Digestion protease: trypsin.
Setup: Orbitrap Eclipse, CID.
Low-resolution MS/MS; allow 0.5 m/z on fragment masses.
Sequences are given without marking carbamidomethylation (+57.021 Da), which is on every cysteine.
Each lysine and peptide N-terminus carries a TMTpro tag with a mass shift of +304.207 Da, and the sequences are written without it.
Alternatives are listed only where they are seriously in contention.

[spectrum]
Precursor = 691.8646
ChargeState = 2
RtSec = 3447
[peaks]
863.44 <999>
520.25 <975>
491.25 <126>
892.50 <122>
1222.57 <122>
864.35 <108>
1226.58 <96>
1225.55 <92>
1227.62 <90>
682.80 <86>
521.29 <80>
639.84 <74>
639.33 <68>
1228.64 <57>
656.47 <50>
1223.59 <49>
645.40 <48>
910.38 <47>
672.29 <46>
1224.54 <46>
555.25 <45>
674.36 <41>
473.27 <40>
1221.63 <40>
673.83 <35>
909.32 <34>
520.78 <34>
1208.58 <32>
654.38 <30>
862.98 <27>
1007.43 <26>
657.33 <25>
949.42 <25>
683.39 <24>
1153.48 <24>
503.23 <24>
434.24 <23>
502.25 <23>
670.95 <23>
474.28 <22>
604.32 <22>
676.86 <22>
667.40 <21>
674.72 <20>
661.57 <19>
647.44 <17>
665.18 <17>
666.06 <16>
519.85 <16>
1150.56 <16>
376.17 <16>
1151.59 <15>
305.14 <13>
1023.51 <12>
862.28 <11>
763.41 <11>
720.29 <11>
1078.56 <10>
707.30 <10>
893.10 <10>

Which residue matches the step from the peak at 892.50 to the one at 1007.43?
The distance between the peaks is 114.93, which fits the residue mass of aspartate (D), 115.03.

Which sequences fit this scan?
ADLSGDPTFR 99%

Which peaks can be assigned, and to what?
mz,ion
473.27,b2-H2O+
491.25,b2+
502.25,y4-H2O+
503.23,y4-NH3+
520.25,y4+
604.32,b3+
682.80,precursor-H2O++
863.44,b6+
864.35,b6+ isotope
892.50,y8+
1007.43,y9+
1208.58,b9+

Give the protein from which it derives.
Siderophore biosynthesis non-ribosomal peptide synthetase modules (KY5_0291, A0A291Q0P4), residues 299 to 308.

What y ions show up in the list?
y4, y8 and y9.

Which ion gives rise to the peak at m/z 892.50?
The ion observed at m/z 892.50 is y8+. It represents the last 8 residues (LSGDPTFR), charge 1+.

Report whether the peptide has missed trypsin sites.
The peptide contains none.